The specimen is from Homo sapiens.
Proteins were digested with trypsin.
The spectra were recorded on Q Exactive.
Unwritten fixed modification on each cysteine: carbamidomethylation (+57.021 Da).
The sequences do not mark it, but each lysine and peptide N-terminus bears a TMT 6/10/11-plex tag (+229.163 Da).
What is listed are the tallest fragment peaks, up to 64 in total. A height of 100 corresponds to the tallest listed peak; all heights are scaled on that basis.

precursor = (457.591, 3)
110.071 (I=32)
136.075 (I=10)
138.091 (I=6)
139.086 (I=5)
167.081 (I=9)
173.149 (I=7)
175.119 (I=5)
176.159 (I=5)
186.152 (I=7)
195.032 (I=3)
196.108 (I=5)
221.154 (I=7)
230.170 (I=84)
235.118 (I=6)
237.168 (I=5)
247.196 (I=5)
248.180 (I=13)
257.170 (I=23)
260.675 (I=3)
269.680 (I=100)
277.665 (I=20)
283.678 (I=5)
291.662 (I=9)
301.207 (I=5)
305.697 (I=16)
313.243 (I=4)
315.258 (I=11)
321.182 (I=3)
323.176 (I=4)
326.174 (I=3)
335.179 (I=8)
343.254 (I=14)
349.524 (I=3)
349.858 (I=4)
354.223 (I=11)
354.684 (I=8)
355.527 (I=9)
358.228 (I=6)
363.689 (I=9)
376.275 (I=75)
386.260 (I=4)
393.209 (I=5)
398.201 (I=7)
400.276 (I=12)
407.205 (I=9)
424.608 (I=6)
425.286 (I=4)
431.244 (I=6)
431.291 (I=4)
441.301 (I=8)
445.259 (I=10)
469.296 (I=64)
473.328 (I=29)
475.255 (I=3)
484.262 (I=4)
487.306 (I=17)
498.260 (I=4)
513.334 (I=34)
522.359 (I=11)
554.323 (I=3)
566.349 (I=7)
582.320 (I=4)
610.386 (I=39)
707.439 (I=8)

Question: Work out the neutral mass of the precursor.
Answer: Applying (m/z − 1.00728) × 3 yields 1369.751 Da.

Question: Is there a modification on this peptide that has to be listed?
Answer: Reportable modification: yes; phosphorylation on S3.

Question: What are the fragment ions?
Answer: 376.275 (y1) | 513.334 (y2) | 257.170 (y2^2) | 610.386 (y3) | 305.697 (y3^2) | 707.439 (y4) | 354.223 (y4^2) | 343.254 (b1) | 400.276 (b2) | 469.296 (b3-H3PO4) | 566.349 (b4-H3PO4) | 315.258 (a1) | 110.071 (H immonium) | 230.170 (intact tag)

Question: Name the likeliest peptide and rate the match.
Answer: LGS[+79.9663]PPPHK
Confidence: confident
Other contenders: none close

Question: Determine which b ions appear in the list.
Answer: b1 and b2.

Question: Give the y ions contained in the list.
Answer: y1, y2, y3 and y4.